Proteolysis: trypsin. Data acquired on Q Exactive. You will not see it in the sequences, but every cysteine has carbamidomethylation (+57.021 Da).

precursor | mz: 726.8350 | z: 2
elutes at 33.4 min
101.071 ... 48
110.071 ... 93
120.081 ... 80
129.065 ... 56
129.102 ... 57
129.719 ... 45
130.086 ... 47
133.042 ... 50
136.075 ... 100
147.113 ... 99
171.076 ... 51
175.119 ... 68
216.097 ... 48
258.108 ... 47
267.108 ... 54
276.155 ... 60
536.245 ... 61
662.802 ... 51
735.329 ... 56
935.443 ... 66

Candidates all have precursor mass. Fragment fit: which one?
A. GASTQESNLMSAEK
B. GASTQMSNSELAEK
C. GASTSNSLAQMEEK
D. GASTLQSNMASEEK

GASTSNSLAQMEEK, choice C. Ion types: b and y; matched: 5 for A, 5 for B, 8 for C and 5 for D.

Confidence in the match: 99%
Peak labels:
147.113	y1
276.155	y2
536.245	y4
735.329	y6
935.443	y8
662.802	y12++
129.065	b2
216.097	b3
129.102	y1-H2O
130.086	y1-NH3
101.071	a2